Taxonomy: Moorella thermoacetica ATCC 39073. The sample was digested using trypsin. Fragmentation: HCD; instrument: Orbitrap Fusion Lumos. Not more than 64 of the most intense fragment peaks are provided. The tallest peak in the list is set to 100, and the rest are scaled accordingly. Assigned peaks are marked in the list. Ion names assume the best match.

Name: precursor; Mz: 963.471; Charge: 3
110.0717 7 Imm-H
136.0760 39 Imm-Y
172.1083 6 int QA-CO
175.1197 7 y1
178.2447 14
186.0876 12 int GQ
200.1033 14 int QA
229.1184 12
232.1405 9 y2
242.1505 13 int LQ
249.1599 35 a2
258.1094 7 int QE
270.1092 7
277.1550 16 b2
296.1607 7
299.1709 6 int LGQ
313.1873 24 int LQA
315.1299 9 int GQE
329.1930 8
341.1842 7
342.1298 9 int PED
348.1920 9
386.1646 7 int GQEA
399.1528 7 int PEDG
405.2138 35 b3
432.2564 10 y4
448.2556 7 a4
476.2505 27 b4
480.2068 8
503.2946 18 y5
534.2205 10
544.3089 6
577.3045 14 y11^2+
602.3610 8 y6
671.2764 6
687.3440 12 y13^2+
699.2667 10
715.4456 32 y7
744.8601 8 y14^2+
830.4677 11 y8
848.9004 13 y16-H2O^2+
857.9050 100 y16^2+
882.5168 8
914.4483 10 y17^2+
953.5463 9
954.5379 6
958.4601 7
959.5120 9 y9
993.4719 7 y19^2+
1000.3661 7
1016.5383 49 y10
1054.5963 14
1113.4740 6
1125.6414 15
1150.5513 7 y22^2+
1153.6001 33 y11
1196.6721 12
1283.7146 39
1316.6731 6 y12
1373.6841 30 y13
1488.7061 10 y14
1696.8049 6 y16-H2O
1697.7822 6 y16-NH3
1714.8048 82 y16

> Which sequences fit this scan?
YLQALGQEASIPEDGYHGEDLVATVGR
Certainty: near certain, 99%
Another precursor seems to contribute: VEVSNISAATAQLALQGPR, 2+, precursor 963.03. Ions: 229.1184 (b2), 329.1930 (y3), 882.5168 (y8), 1054.5963 (y10), 1125.6414 (y11), 1196.6721 (y12), 1283.7146 (y13)